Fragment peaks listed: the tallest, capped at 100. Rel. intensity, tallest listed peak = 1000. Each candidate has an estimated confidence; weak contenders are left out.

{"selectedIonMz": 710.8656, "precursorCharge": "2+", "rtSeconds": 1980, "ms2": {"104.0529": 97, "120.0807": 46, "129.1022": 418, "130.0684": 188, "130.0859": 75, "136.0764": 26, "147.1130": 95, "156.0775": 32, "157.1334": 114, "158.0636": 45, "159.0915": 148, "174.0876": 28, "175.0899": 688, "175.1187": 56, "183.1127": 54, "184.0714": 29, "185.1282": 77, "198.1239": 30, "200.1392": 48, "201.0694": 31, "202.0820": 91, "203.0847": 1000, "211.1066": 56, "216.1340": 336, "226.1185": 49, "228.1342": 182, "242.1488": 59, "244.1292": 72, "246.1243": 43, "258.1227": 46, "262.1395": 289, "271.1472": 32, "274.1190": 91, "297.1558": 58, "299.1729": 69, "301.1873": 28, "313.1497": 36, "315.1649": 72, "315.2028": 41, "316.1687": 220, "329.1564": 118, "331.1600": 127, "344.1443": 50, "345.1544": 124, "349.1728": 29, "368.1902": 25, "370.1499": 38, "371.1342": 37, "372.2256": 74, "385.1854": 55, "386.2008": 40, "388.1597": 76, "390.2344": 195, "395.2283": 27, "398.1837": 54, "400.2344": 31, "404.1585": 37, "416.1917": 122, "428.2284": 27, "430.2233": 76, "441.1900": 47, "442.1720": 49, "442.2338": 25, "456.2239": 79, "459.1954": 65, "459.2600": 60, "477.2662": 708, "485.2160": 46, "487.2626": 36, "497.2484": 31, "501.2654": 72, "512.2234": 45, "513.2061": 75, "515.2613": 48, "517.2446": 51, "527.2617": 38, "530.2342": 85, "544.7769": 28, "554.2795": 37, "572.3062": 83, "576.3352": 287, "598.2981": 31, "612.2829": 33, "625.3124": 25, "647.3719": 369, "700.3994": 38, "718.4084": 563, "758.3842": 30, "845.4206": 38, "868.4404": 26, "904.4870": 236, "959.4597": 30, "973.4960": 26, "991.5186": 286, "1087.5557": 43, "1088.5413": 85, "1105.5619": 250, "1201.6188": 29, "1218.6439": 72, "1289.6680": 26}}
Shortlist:
* MALNSWAAVSKDK [99%]
Theoretical neutral mass: 1419.7180 Da
Mass error: -1.0 ppm
Matched intensity: 80%
Measured neutral mass: 1419.717 Da
Residues whose order the peaks leave open: M1-A2
Fragment ions: 104.0529 -> imm. M | 129.1022 -> y1-H2O | 130.0859 -> y1-NH3 | 147.1130 -> y1 | 157.1334 -> AL-CO internal | 159.0915 -> imm. W | 174.0876 -> NS-CO internal | 175.0899 -> a2 | 184.0714 -> NS-H2O internal | 185.1282 -> AL internal | 198.1239 -> SK-H2O internal | 200.1392 -> LN-CO internal | 202.0820 -> NS internal | 203.0847 -> b2 | 216.1340 -> SK internal | 228.1342 -> LN internal | 242.1488 -> AAV internal | 244.1292 -> y2-H2O | 246.1243 -> SW-CO internal | 258.1227 -> WA internal | 262.1395 -> y2 | 274.1190 -> SW internal | 297.1558 -> LNS-H2O internal | 299.1729 -> ALN internal | 313.1497 -> SKD-H2O internal | 315.1649 -> LNS internal | 315.2028 -> VSK internal | 316.1687 -> b3 | 331.1600 -> SKD internal | 345.1544 -> SWA internal | 370.1499 -> NSW-H2O internal | 372.2256 -> y3-H2O | 386.2008 -> ALNS internal | 388.1597 -> NSW internal | 390.2344 -> y3 | 416.1917 -> SWAA internal | 428.2284 -> WAAV internal | 459.1954 -> NSWA internal | 459.2600 -> y4-H2O | 477.2662 -> y4 | 487.2626 -> y9-H2O^2+ | 517.2446 -> b5 | 544.7769 -> y10-NH3^2+ | 576.3352 -> y5 | 647.3719 -> y6 | 700.3994 -> y7-H2O | 718.4084 -> y7 | 904.4870 -> y8 | 991.5186 -> y9 | 1087.5557 -> y10-H2O | 1088.5413 -> y10-NH3 | 1105.5619 -> y10 | 1201.6188 -> y11-NH3 | 1218.6439 -> y11

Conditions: Experimental condition: run type: standard. Note that fragmentation was by HCD. Sample: chemically synthesised peptides.